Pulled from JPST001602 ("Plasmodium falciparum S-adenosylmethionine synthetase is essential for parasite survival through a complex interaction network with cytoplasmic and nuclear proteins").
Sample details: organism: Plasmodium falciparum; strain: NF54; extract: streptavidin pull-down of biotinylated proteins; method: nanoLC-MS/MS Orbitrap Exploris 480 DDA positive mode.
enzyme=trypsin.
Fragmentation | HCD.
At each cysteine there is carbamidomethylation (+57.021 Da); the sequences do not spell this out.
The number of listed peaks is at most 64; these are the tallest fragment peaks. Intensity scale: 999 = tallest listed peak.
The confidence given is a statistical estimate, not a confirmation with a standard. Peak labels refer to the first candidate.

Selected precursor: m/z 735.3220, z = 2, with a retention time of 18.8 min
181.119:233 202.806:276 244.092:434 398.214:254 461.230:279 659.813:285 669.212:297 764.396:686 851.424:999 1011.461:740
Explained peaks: 244.092 b2; 764.396 y6; 851.424 y7; 1011.461 y8
Possible identities:
1. ENNTCSPSIYER [90%]
Modifications: only the fixed ones | Elemental formula: C59H92N18O24S | Error: +2.8 ppm | Bonds covered: 4 of 11 | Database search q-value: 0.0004